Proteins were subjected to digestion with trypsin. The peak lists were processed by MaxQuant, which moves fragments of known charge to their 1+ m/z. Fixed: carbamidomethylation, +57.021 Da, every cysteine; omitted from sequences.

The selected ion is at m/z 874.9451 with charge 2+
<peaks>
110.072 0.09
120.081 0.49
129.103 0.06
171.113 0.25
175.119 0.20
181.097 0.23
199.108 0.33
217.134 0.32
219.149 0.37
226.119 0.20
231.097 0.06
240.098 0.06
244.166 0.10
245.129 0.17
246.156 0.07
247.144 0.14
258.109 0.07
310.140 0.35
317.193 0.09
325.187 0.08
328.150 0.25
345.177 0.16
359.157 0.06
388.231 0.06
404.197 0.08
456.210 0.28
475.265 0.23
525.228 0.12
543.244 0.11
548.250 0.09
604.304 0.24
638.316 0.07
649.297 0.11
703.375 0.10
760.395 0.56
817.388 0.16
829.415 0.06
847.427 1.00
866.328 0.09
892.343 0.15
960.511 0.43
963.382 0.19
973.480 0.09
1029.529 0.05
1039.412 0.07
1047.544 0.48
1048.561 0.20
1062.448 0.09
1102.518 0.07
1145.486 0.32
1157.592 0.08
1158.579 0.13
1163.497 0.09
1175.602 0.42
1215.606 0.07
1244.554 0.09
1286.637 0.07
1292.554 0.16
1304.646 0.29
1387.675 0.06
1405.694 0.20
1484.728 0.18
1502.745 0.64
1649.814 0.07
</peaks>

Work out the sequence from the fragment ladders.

The precursor's neutral mass is 1747.876 Da, given m/z 874.9451 and charge 2+.

Stepping through the y ions from the C-terminus, beginning from water plus a proton (19.018):
y1 175.119: +156.101 = R
y2 246.156: +71.037 = A
y3 317.193: +71.037 = A
y4 388.231: +71.038 = A
y5 475.265: +87.034 = S
y6 604.304: +129.039 = E
y7 703.375: +99.071 = V
y8 760.395: +57.020 = G
y9 847.427: +87.032 = S
y10 960.511: +113.084 = L/I
y11 1047.544: +87.033 = S
y12 1175.602: +128.058 = Q
y13 1304.646: +129.044 = E
y14 1405.694: +101.048 = T
y15 1502.745: +97.051 = P
y16 1649.814: +147.069 = F
Step from the last y ion to MH+: 99.07 = V

Spectrum assigned to VFPTEQSLSGVESAAAR (calc. 1747.874 Da). Caveat: nothing in these steps tells L from I.

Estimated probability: 99%
Labelled peaks: y9 at 847.43 | y15 at 1502.75 | y8 at 760.40 | immonium F at 120.08 | y11 at 1047.54 | y10 at 960.51 | y12 at 1175.60 | a2 at 219.15 | int PTE-H2O at 310.14 | int PT at 199.11 | int FP-CO at 217.13 | y13 at 1304.65 | int PTEQ at 456.21 | int PT-CO at 171.11 | int PTE at 328.15 | y6 at 604.30 | y5 at 475.27 | int PT-H2O at 181.10 | y1 at 175.12 | y14 at 1405.69 | y15-H2O at 1484.73 | int FP at 245.13 | int SLSG at 345.18 | b2 at 247.14 | y12-NH3 at 1158.58 | int PTEQS at 543.24 | y7 at 703.38 | y3 at 317.19 | y12-H2O at 1157.59 | y13-H2O at 1286.64 | y2 at 246.16 | int EQ at 258.11 | y16 at 1649.81 | y14-H2O at 1387.68 | y9-H2O at 829.42 | int EQ-H2O at 240.10 | y4 at 388.23 | int TEQ at 359.16 | int TE at 231.10 | y11-H2O at 1029.53